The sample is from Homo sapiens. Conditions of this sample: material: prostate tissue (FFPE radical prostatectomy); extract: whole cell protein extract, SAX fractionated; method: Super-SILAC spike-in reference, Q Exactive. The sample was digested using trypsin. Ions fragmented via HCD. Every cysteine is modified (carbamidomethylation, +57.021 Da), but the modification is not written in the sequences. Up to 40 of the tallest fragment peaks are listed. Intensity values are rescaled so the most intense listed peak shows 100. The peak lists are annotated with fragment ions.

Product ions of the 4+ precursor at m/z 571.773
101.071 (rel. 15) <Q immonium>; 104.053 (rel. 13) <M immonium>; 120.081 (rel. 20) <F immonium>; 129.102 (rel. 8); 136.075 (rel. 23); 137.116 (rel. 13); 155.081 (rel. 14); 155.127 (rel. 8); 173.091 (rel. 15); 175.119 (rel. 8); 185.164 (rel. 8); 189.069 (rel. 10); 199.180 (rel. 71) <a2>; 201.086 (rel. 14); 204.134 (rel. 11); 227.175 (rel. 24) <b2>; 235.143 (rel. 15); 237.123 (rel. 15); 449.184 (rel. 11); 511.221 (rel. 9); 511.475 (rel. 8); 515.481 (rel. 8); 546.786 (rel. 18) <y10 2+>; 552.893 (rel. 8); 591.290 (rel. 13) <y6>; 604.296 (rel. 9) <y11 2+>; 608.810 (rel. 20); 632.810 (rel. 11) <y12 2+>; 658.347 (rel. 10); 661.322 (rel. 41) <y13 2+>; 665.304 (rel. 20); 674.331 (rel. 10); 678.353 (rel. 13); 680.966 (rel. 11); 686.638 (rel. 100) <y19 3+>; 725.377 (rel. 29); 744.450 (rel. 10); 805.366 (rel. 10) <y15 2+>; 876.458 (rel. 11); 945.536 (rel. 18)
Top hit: IIPGFM[+15.9949]CQGGDFTRPNGTGDK, 0.90
Modified residues: oxidation on M6
Chemical formula: C97H150N28O32S2
Calculated mass: 2283.0412 Da
Explained intensity: 49%
Bond coverage: 7 of 20
Observed mass: 2283.063 Da
Order not fixed by the main ion series: P3-M6, C7-Q8, F12-P15, N16-K21